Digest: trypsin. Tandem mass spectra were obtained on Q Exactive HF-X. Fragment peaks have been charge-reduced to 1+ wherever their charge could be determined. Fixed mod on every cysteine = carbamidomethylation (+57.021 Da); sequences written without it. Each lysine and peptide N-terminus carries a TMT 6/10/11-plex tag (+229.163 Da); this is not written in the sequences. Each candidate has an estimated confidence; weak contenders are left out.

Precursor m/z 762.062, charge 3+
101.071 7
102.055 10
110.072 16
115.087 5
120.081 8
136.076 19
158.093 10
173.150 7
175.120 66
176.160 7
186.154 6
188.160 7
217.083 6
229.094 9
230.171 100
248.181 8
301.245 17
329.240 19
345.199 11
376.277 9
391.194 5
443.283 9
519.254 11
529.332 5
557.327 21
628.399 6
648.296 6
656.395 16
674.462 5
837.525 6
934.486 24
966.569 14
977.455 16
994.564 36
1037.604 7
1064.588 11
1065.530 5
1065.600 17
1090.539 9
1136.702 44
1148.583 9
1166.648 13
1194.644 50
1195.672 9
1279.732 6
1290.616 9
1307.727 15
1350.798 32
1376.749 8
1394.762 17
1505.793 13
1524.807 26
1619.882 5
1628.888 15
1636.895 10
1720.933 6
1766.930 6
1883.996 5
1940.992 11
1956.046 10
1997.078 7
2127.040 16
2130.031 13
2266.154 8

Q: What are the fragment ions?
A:
- 175.120: y(1) +R
- 391.194: y(3) +SE
- 519.254: y(4) +Q
- 648.296: y(5) +E
- 977.455: y(8) +SEL
- 1090.539: y(9) +L
- 1290.616: y(11) +AE
- 345.199: b(1) +D
- 994.564: b(4) +KYE
- 1065.600: b(5) +A
- 1194.644: b(6) +E
- 1307.727: b(7) +L
- 1394.762: b(8) +S
- 1636.895: b(10) +EL
- 158.093: y(1)-NH3
- 1376.749: b(8)-H2O
- 1505.793: b(9)-H2O
- 674.462: a(2)
- 837.525: a(3)
- 966.569: a(4)
- 1037.604: a(5)
- 1166.648: a(6)
- 1279.732: a(7)
- 101.071: imm Q
- 102.055: imm E
- 136.076: imm Y
- 230.171: cleaved tag

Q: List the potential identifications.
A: {"DKYEAELSELEQSER": "very high, 99%"}